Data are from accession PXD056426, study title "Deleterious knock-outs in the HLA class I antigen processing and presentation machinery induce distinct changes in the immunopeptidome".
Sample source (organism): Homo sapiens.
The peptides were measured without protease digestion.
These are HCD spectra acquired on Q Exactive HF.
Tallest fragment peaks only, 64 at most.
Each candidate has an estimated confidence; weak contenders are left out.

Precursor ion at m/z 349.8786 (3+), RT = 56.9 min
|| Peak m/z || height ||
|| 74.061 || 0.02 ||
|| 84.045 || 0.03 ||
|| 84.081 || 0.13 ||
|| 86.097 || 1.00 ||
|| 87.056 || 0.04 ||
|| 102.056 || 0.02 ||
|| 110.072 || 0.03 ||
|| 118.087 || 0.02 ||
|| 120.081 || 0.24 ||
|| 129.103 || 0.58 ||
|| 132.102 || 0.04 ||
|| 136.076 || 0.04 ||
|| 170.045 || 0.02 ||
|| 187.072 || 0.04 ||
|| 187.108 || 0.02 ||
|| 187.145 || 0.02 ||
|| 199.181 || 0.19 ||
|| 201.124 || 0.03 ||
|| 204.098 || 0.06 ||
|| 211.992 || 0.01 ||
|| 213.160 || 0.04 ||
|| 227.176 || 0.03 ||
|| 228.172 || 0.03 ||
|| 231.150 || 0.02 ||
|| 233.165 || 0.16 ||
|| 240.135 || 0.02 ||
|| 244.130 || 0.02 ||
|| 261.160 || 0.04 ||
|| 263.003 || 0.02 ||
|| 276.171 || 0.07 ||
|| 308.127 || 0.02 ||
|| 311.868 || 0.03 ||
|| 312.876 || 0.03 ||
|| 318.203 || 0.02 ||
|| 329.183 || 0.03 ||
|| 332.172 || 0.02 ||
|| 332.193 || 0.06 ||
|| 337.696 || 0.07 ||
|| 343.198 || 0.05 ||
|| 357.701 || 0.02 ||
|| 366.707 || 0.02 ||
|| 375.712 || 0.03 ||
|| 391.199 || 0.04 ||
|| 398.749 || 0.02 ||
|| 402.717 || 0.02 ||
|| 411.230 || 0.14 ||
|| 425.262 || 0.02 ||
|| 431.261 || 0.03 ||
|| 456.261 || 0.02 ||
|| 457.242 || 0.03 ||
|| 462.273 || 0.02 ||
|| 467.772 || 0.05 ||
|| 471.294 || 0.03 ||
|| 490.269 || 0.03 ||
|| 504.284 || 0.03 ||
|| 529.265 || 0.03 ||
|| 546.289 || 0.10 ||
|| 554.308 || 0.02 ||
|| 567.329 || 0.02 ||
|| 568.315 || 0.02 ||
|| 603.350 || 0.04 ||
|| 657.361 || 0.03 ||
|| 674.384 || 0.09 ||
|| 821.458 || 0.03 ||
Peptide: LLFKDVKNA - 99%
Molecular formula: C49H82N12O13
Monoisotopic mass: 1046.6124 Da
Mass error: +1.5 ppm
Cleavages seen: 7 of 8
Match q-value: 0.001
Protein: EKC/KEOPS complex subunit TPRKB (TPRKB, Q9Y3C4)
Organism: Homo sapiens
Precursor neutral mass: 1046.614 Da
Residues whose order the peaks leave open: N8-A9
Peak labels:
86.097,L/I immonium
120.081,F immonium
199.181,a2
233.165,int(LF-CO)
411.230,y7++
84.081,K-NH3 immonium
546.289,y5
674.384,y6
337.696,y6++
276.171,int(FK)
204.098,y2
332.193,y3
467.772,y8++
343.198,int(KDV)
187.072,y2-NH3
261.160,int(LF)
391.199,int(FKD)
87.056,N immonium
431.261,y4
821.458,y7
329.183,y6-NH3++
227.176,b2
228.172,int(VK)
504.284,int(LFKD)
529.265,y5-NH3
471.294,int(KDVK)
457.242,int(DVKN)
657.361,y6-NH3
490.269,int(FKDV)
402.717,y7-NH3++
244.130,int(KD)